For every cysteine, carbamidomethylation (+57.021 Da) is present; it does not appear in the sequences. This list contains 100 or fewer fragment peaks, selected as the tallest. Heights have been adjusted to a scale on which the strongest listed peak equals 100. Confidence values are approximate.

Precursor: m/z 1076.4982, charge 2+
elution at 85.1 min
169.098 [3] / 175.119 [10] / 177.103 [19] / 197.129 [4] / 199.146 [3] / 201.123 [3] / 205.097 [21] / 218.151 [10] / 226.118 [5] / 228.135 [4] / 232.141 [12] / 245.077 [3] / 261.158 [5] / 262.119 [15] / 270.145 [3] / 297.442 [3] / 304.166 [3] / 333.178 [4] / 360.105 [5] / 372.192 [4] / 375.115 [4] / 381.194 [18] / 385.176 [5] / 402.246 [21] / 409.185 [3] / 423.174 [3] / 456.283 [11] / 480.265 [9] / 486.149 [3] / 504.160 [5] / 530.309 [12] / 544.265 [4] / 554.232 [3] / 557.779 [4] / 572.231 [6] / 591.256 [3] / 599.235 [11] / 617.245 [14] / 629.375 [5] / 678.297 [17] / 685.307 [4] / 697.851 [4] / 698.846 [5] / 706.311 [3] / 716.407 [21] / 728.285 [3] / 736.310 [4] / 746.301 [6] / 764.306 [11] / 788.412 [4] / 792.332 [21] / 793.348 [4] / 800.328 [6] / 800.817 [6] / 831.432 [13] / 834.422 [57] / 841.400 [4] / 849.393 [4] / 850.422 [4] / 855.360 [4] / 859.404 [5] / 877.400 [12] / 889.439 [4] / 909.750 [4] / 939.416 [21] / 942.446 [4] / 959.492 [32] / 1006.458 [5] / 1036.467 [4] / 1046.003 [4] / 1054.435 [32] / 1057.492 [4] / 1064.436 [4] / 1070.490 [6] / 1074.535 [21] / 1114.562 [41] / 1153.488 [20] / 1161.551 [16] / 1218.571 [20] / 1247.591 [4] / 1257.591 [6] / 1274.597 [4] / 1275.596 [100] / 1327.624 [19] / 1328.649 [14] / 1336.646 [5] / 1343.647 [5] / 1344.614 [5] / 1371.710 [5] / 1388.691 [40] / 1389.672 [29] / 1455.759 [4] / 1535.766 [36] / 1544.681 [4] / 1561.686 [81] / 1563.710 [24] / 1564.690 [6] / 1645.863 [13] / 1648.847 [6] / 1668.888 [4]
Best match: GSDDELFLGGSN(deam)QDSVQGLGR (95%)
PTMs: deamidation on N12
Formula: C88H138N26O37
Share of listed intensity explained: 39%
Bond coverage: 16 of 20
Neutral mass: 2150.982 Da
Order taken from the database: G1-D4, G18-L19
Assignments:
| m/z | ion |
|---|---|
| 1275.596 | y13 |
| 1388.691 | y14 |
| 1535.766 | y15 |
| 959.492 | y9 |
| 1074.535 | y10 |
| 402.246 | y4 |
| 716.407 | y7 |
| 1218.571 | y12 |
| 1161.551 | y11 |
| 617.245 | b6 |
| 831.432 | y8 |
| 877.400 | b8 |
| 530.309 | y5 |
| 232.141 | y2 |
| 599.235 | b6-H2O |
| 764.306 | b7 |
| 175.119 | y1 |
| 746.301 | b7-H2O |
| 1257.591 | y13-H2O |
| 1648.847 | y16 |
| 504.160 | b5 |
| 629.375 | y6 |
| 360.105 | int DDE |
| 372.192 | int SVQG |
| 889.439 | y17^2+ |
| 1057.492 | y10-NH3 |
| 375.115 | b4 |
| 228.135 | int LGG |
| 486.149 | b5-H2O |

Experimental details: Sample organism: Homo sapiens. Conditions of this sample: treatment: SP1 motif DNA; method: label-free; digestion: trypsin and LysC. Digestion of the proteins employed trypsin. Fragmentation by HCD.